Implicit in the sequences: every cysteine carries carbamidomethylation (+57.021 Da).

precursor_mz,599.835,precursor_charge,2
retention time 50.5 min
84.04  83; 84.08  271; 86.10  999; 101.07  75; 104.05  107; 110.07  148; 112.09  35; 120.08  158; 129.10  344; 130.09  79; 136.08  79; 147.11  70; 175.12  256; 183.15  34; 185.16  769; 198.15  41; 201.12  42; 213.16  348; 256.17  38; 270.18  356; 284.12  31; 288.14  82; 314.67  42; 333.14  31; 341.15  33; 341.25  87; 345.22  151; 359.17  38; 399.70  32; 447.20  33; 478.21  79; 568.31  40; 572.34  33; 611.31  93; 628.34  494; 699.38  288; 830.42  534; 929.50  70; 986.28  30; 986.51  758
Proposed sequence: IVGVMAPGEGIR
Estimated confidence: 99%
Next best: none found
Mods: none
Monoisotopic mass: 1197.6540 Da
Bond coverage: 7 of 11
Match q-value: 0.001
Measured neutral mass: 1197.655 Da
Stretches of unproven order: I1-V2, P7-E9, G10-I11
Ions assigned:
84.04  imm. E-H2O
86.10  imm. L/I
104.05  imm. M
112.09  imm. R-NH3
175.12  y_1
185.16  a_2
213.16  b_2
256.17  int(VGV)
270.18  b_3
284.12  int(PGE)
288.14  int(GVM)
314.67  y_6(2+)
341.15  int(PGEG)
345.22  y_3
359.17  int(GVMA)
611.31  y_6-NH3
628.34  y_6
699.38  y_7
830.42  y_8
986.51  y_10

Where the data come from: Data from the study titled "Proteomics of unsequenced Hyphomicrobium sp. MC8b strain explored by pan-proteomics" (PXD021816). Species: Hyphomicrobium sp. MC8b. Peptides were produced with trypsin as the protease. Instrument of acquisition: Q Exactive HF.